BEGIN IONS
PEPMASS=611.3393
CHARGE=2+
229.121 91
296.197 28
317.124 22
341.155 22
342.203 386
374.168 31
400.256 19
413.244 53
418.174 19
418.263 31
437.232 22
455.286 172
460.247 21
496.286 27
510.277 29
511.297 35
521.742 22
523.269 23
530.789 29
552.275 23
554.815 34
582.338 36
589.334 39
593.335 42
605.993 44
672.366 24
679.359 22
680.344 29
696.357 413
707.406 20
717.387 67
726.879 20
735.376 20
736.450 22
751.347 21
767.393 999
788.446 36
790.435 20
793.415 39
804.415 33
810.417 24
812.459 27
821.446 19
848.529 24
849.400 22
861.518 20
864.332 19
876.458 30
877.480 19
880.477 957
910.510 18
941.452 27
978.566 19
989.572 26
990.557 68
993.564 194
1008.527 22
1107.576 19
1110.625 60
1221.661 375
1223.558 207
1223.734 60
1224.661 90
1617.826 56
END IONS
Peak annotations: 418.263 is y3+ | 696.357 is y5+ | 767.393 is y6+ | 880.477 is y7+ | 993.564 is y8+ | 229.121 is b2+ | 342.203 is b3+ | 455.286 is b4+ | 804.415 is b7+ | 400.256 is y3-H2O+
Candidates, best first: {"DLILADYGK[hydroxyisobutyryl]K": "55%", "DLILADYGKK[hydroxyisobutyryl]": "35%"}
Source protein: Pre-mRNA-processing-splicing factor 8 (Prpf8, Q99PV0) | Residues: 1985-1994

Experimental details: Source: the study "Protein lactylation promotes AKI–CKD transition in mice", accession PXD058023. Species: Mus musculus. Sample conditions: material: kidney. The protein sample was treated with trypsin for digestion. Acquisition was done on timsTOF Pro. The software merged each recognised isotope cluster into one peak at charge 1.